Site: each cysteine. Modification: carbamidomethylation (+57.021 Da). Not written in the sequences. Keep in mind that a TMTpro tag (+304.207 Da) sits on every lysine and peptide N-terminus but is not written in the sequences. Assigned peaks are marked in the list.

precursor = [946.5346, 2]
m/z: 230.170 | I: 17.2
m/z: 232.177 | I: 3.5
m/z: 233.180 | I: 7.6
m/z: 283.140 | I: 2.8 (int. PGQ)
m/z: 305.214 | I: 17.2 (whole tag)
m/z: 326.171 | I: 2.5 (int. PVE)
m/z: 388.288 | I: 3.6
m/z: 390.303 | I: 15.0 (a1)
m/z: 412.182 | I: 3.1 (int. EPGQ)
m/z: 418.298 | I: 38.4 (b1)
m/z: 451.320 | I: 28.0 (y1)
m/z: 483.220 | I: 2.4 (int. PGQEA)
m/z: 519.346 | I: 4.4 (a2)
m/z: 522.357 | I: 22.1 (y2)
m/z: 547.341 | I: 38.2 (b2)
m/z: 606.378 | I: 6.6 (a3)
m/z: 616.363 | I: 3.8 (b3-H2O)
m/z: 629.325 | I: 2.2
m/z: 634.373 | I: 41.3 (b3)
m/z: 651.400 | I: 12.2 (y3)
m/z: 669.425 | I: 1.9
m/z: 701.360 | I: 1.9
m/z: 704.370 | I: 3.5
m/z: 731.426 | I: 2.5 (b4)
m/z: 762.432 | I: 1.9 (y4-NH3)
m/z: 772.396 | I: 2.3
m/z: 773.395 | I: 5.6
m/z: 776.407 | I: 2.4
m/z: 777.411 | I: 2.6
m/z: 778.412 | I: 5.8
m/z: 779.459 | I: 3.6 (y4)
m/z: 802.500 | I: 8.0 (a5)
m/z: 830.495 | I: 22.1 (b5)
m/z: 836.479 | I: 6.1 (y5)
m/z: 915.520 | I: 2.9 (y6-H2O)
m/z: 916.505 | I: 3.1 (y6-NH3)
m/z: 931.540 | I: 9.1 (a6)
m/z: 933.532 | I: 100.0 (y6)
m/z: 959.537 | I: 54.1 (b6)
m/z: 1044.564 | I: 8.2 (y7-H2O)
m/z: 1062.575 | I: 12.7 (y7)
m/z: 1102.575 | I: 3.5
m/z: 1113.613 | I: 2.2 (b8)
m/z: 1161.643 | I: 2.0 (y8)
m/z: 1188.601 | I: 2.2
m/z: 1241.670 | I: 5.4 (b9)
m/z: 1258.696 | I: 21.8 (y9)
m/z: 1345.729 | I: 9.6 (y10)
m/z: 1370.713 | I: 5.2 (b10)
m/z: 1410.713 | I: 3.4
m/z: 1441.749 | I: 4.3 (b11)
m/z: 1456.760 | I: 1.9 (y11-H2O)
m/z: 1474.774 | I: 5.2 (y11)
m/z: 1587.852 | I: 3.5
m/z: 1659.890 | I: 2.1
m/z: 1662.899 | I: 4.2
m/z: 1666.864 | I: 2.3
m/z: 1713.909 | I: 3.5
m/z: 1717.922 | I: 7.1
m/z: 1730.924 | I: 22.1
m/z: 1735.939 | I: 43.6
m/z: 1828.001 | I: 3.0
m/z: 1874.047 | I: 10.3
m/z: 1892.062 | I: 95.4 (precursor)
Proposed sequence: LESPVEPGQEAK
Match probability: 99%
Runners-up: none in contention
Mods: only the fixed ones | Theoretical neutral mass: 1891.0548 Da | Explained intensity: 79% | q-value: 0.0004 | Residues whose order the peaks leave open: none

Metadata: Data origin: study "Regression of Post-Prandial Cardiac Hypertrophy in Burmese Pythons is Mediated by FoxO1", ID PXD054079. Sampled organism(s): Python bivittatus. Experimental condition: material: heart ventricle tissue; mixed: pooled feeding timepoints (TMT multiplex). Digestion of the proteins employed trypsin. Instrument for these spectra: Q Exactive HF-X. The peak lists were processed by MaxQuant, which moves fragments of known charge to their 1+ m/z.